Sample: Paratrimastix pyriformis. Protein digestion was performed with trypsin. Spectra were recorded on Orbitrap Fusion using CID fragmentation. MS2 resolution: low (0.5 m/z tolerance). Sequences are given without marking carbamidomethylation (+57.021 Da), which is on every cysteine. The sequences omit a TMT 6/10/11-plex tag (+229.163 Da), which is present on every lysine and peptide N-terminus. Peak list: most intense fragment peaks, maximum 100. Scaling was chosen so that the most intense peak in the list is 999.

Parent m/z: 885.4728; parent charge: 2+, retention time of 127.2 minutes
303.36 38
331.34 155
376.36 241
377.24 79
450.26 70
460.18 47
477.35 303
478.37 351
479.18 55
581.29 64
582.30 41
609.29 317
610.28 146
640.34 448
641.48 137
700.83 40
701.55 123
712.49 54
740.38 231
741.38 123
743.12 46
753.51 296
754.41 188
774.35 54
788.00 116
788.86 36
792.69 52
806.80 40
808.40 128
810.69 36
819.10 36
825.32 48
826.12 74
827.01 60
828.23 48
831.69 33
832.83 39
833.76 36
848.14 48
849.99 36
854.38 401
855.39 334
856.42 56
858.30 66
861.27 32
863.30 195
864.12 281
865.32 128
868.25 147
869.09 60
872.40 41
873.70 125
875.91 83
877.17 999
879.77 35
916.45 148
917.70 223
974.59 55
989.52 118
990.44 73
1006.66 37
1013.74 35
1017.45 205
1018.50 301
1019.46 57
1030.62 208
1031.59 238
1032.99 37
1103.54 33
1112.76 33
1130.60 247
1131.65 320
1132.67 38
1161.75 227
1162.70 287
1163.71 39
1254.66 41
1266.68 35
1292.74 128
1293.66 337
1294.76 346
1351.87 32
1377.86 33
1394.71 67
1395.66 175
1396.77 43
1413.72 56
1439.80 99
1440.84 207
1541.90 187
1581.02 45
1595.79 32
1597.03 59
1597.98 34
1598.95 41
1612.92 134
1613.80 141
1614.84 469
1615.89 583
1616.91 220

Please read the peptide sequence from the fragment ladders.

The precursor at m/z 885.4728 with charge 2+ has a neutral mass of 1768.931 Da.

From the C-terminus, the y series, with water plus one proton (19.018) as its origin:
y1 376.36: +357.34 = K(+229.16)
y2 477.35: +100.99 = T
y3 640.34: +162.99 = Y
y4 753.51: +113.17 = L/I
y5 916.45: +162.94 = Y
y6 1030.62: +114.17 = N
y7 1161.75: +131.13 = M
y8 1292.74: +130.99 = M
y9 1439.80: +147.06 = F
How far from the last y ion to MH+? 330.14 = T with the terminal +229.16

Reading the b ions from the N-terminus, with a proton (1.007) as the start:
b1 331.34: +330.33 = T with the terminal +229.16
b2 478.37: +147.03 = F
b3 609.29: +130.92 = M
b4 740.38: +131.09 = M
b5 854.38: +114.00 = N
b6 1017.45: +163.07 = Y
b7 1130.60: +113.15 = L/I
b8 1293.66: +163.06 = Y
b9 1394.71: +101.05 = T
The gap from the last b ion to the whole peptide (MH+, less water) is 357.22, which corresponds to K(+229.16)

The matched sequence, TFMMNYLYTK, has a theoretical mass of 1768.930 Da. The masses do not tell L from I, so that choice is not read from the ladders.

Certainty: 99%
Fragment annotation: y3 (640.34), b5 (854.38), b2 (478.37), b8 (1293.66), b3 (609.29), y2 (477.35), y4 (753.51), b7 (1130.60), y1 (376.36), b4 (740.38), y7 (1161.75), y6 (1030.62), b6 (1017.45), y4 M+1 (754.41), b1 (331.34), y5 (916.45), b3 M+1 (610.28), y3 M+1 (641.48), y8 (1292.74), b4 M+1 (741.38), a6 (989.52), y9 (1439.80), y1 M+1 (377.24), b9 (1394.71), b2 M+1 (479.18), a4 (712.49), a1 (303.36)